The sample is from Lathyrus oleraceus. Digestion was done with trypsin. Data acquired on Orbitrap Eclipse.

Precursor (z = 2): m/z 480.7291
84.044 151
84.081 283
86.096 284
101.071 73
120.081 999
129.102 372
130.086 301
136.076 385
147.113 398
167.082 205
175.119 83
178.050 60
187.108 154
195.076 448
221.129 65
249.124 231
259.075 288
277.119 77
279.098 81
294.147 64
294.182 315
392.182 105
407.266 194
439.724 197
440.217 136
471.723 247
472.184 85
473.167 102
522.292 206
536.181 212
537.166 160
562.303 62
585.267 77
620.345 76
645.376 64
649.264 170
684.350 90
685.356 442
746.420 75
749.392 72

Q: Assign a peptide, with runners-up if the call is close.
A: QM[+15.9949]YDLFK
Estimated confidence: 99%

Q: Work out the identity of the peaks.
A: 84.044 -> imm Q-NH3, 84.081 -> imm K-NH3, 86.096 -> imm L/I, 101.071 -> a(1), 120.081 -> imm F, 129.102 -> y(1)-H2O, 130.086 -> y(1)-NH3, 136.076 -> imm Y, 147.113 -> y(1), 259.075 -> b(2)-NH3, 279.098 -> internal YD, 294.182 -> y(2), 392.182 -> internal YDL, 407.266 -> y(3), 471.723 -> precursor-H2O++, 522.292 -> y(4), 536.181 -> b(4)-H2O, 537.166 -> b(4)-NH3, 649.264 -> b(5)-H2O, 685.356 -> y(5)

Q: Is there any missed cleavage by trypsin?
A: None were missed.

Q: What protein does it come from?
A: Uncharacterized protein (KIW84_020891, A0A9D4Y6B5, Pisum sativum), residues 287 to 293; the same sequence is also encoded elsewhere (other genes: 2).